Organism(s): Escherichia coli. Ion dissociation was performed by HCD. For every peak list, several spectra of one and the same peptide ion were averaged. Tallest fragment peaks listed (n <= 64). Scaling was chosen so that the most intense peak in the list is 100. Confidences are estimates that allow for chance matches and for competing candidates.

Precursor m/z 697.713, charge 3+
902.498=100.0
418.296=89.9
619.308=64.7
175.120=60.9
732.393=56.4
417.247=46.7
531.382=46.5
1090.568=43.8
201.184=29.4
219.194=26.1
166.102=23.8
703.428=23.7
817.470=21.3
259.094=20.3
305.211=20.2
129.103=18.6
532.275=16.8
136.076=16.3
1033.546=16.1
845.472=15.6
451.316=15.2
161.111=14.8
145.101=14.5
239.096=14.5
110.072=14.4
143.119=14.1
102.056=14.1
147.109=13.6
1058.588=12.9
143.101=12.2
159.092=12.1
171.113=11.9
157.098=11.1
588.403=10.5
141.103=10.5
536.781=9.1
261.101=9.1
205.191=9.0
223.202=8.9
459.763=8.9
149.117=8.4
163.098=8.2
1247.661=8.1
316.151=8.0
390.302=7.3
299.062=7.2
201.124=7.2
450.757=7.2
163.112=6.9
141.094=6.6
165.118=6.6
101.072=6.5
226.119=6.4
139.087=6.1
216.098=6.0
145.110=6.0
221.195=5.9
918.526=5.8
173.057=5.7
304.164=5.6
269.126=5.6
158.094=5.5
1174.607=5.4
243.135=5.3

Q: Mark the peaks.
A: 175.120 y1, 304.164 y2, 417.247 y3, 532.275 y4, 619.308 y5, 732.393 y6, 845.472 y7, 902.498 y8, 1058.588 y10, 418.296 b1, 531.382 b2, 588.403 b3, 703.428 b4, 817.470 b5, 918.526 b6, 1033.546 b7, 1090.568 b8, 158.094 y1-NH3, 390.302 a1, 129.103 internal-GV-CO, 143.119 internal-LG-CO, 157.098 internal-GV, 171.113 internal-LG, 173.057 internal-GD, 201.124 internal-LS, 216.098 internal-NT, 243.135 internal-LE, 316.151 internal-LSD, 102.056 imm. E, 305.211 intact tag

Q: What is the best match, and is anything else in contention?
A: [+304.2054]-LLGDNTDGVGLLSDLER
Confidence in the match: 0.99